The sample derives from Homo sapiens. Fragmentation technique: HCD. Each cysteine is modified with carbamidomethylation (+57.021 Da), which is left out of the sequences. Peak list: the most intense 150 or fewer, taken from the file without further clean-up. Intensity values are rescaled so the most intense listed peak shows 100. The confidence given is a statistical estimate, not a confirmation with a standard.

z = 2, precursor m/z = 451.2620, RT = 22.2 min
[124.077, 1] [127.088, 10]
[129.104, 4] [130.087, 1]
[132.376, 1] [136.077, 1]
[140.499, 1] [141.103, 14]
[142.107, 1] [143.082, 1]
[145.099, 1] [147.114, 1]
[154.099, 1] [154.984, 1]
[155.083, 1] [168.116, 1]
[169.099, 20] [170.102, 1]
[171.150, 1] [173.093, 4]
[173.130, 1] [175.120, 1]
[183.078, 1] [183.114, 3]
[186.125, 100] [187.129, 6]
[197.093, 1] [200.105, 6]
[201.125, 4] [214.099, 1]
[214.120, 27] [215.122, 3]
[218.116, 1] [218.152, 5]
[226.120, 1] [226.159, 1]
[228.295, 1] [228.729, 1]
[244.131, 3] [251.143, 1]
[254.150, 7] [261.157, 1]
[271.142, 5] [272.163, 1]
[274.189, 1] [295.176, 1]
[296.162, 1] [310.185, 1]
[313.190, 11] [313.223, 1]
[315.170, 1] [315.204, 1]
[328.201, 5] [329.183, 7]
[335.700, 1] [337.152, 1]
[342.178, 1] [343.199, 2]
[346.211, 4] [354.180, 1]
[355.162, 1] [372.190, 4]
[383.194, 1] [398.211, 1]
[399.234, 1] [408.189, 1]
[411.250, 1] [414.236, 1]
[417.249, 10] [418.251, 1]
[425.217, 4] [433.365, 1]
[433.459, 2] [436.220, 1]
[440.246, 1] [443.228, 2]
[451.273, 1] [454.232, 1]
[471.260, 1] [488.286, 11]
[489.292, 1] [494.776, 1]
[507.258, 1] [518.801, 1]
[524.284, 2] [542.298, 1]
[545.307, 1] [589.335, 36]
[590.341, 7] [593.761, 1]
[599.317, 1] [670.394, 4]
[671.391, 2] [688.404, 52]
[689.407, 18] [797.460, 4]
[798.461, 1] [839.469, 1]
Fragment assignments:
ion	m/z
y1-H2O	129.104
y1-NH3	130.087
internal AA	143.082
internal TA-CO	145.099
y1	147.114
internal TA-H2O	155.083
internal TA	173.093
a2	186.125
a2 M+1	187.129
b2-NH3	197.093
internal AQ	200.105
y2-NH3	201.125
b2	214.120
b2 M+1	215.122
y2	218.152
internal TAA-H2O	226.120
internal TAA	244.131
internal VTA-H2O	254.150
internal AAQ	271.142
internal VTA	272.163
b3-H2O	295.176
b3-NH3	296.162
b3	313.190
y3-H2O	328.201
y3-NH3	329.183
y7-H2O 2+	335.700
internal AAQA	342.178
internal VTAA	343.199
y3	346.211
internal TAAQ	372.190
b4	414.236
y4	417.249
y4 M+1	418.251
y5-NH3	471.260
y5	488.286
y5 M+1	489.292
y6	589.335
y6 M+1	590.341
y7-H2O	670.394
y7-H2O M+1	671.391
y7	688.404
y7 M+1	689.407
ID: NVVTAAQAK
Certainty: near certain
Runners-up: none in contention
Mods: none
Chemical formula: C38H68N12O13
Theoretical neutral mass: 900.5029 Da
Precursor mass error: +7.3 ppm
Intensity explained: 78%
Measured neutral mass: 900.509 Da